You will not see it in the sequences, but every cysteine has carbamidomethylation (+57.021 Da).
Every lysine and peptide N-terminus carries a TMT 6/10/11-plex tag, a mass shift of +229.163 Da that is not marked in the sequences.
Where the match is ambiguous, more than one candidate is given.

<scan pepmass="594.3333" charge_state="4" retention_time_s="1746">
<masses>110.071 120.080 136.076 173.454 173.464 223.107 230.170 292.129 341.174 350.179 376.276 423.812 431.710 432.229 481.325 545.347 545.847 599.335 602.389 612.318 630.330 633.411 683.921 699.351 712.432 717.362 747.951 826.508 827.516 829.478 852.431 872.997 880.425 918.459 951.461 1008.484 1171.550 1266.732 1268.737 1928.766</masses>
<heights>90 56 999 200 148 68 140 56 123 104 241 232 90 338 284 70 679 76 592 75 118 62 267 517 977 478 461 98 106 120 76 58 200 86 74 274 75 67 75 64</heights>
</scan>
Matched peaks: y_1 +K = 376.276 | y_3^2 +LK = 423.812 | y_4^2 +D = 481.325 | y_5^2 +E = 545.847 | y_6^2 +I = 602.389 | y_7^2 +Y = 683.921 | y_8^2 +G = 712.432 | y_9^2 +A = 747.951 | y_10^2 +Y = 829.478 | y_11^2 +S = 872.997 | b_2 +SD = 432.229 | b_4 +PT = 630.330 | b_5 +S = 717.362 | b_6 +Y = 880.425 | b_7 +A = 951.461 | b_8 +G = 1008.484 | b_9 +Y = 1171.550 | b_4-18 = 612.318 | b_5-18 = 699.351 | a_6 = 852.431 | int(YAG) = 292.129 | Y immonium = 136.076 | tag ion = 230.170
Call: SDPTSYAGYIEDLKK
Certainty: confident, 99%
Molecular formula: C99[13C]12H175N20[15N]3O33
Calculated monoisotopic mass: 2373.3036 Da
Intensity explained: 82%
Cleavages seen: 11 of 14
Source protein: Sodium/potassium-transporting ATPase subunit beta-3 (ATP1B3, P54709)
Location: 98-112
Protein's organism: Homo sapiens
Neutral mass: 2373.304 Da
Order not fixed by the main ion series: S1-D2, P3-T4, L13-K14

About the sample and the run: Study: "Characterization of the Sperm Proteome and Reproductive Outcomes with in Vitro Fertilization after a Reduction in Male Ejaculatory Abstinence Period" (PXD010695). Organism(s): Homo sapiens. The peptides result from digestion with trypsin. Data were collected with HCD fragmentation on Orbitrap Fusion.